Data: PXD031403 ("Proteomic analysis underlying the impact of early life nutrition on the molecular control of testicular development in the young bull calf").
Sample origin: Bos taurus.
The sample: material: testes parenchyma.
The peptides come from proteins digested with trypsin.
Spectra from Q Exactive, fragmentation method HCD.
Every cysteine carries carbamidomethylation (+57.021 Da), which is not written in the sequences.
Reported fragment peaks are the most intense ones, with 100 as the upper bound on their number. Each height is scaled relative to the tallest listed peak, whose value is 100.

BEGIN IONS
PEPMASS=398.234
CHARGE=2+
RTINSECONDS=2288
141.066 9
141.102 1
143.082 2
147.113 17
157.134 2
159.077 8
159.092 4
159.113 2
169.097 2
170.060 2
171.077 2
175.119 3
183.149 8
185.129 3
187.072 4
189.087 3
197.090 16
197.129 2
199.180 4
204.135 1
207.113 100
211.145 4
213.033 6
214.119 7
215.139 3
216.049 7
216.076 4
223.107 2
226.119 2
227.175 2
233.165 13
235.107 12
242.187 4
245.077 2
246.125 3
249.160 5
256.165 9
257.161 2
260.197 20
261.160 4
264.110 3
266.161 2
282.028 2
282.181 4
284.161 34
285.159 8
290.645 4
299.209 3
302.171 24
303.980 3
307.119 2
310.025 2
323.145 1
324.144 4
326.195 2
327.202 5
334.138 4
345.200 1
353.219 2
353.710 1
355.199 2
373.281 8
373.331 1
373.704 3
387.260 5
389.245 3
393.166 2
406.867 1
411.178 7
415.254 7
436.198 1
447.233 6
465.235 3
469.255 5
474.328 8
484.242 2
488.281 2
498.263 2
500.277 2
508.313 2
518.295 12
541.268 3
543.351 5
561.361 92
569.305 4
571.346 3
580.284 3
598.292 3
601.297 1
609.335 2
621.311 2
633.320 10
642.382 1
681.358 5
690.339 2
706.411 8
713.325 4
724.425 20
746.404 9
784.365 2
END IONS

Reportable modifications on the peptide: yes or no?
No, none to report.

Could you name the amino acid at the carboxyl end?
Residue: lysine (K).

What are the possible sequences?
AYSTLIK
Est. probability: 0.99

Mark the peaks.
* 147.11 = y1
* 171.08 = ST-H2O internal
* 189.09 = ST internal
* 197.13 = TL-H2O internal
* 199.18 = LI-CO internal
* 207.11 = a2
* 215.14 = TL internal
* 227.18 = LI internal
* 235.11 = b2
* 242.19 = y2-H2O
* 260.20 = y2
* 284.16 = STL-H2O internal
* 302.17 = STL internal
* 353.71 = y6-H2O++
* 373.28 = y3
* 415.25 = STLI internal
* 465.24 = YSTL internal
* 474.33 = y4
* 543.35 = y5-H2O
* 561.36 = y5
* 706.41 = y6-H2O
* 724.43 = y6
Apparently also in the isolation window: VSWHPLSADEGQHK, charge 4, m/z 398.45; its peaks: y4 469.26, y5 598.29, y6 713.33, y7 784.37